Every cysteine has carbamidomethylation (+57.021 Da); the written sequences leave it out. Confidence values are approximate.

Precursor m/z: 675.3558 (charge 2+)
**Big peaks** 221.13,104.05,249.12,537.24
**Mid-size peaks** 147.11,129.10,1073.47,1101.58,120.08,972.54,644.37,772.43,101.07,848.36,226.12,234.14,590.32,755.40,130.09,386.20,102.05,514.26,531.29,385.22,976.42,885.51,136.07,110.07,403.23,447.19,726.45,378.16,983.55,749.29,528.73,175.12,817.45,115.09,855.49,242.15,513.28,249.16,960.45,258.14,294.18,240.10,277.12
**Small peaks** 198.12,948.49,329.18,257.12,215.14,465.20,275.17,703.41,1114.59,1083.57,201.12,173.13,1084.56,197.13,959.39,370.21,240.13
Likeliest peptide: TFESIQLQQQK - near certain
Modifications: none | Elemental formula: C59H96N16O20 | Error: -1.2 ppm | Share of listed intensity explained: 61% | Precursor neutral mass: 1348.697 Da
Peak annotations: 147.11 (y1) | 275.17 (y2) | 403.23 (y3) | 531.29 (y4) | 644.37 (y5) | 772.43 (y6) | 885.51 (y7) | 972.54 (y8) | 1101.58 (y9) | 249.12 (b2) | 378.16 (b3) | 465.20 (b4) | 129.10 (y1-H2O) | 130.09 (y1-NH3) | 258.14 (y2-NH3) | 385.22 (y3-H2O) | 386.20 (y3-NH3) | 513.28 (y4-H2O) | 514.26 (y4-NH3) | 755.40 (y6-NH3) | 1083.57 (y9-H2O) | 1084.56 (y9-NH3) | 447.19 (b4-H2O) | 221.13 (a2) | 173.13 (internal SI-CO) | 201.12 (internal SI) | 242.15 (internal IQ) | 257.12 (internal QQ) | 277.12 (internal FE) | 329.18 (internal SIQ) | 370.21 (internal QLQ) | 101.07 (imm. Q) | 102.05 (imm. E) | 120.08 (imm. F)

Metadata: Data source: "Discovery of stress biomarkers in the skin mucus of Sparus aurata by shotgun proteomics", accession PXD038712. Biological source: Sparus aurata. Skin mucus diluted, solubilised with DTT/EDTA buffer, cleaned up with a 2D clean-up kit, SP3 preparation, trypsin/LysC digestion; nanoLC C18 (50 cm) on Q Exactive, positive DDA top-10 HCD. Sample details: material: skin mucus; treatment: hypoxia. Digestion: trypsin. Instrument used: Q Exactive.